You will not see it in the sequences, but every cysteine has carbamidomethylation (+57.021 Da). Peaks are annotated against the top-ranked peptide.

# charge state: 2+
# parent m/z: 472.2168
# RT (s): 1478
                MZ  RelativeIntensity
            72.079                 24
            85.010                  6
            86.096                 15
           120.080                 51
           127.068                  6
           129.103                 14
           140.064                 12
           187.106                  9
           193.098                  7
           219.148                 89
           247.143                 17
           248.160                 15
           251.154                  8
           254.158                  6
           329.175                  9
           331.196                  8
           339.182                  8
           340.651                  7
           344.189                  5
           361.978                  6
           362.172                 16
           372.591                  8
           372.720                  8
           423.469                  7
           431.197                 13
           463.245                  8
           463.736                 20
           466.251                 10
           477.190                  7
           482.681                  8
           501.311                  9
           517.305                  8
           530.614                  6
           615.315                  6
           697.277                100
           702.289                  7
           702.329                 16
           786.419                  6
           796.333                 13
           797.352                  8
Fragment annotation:
mz,ion
697.277,y(5)
219.148,a(2)
120.080,imm. F
72.079,imm. V
247.143,b(2)
362.172,b(3)
796.333,y(6)
477.190,b(4)
Rank 1: FVDDEYR - 0.85
Modifications: none | Calculated mass: 942.4083 Da | Precursor mass error: +11.4 ppm | Explained intensity: 52% | Cleavages seen: 4 of 6 | Observed mass: 942.419 Da

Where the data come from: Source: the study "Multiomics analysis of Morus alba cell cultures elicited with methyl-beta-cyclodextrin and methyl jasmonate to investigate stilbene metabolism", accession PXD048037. The sample originates from Morus alba. Recorded for this sample: material: suspension culture cells; extract: total protein, phenol extraction, tryptic digest. Digestion protease: trypsin. Fragment spectra were generated by CID and measured on 6550 iFunnel Q-TOF LC/MS.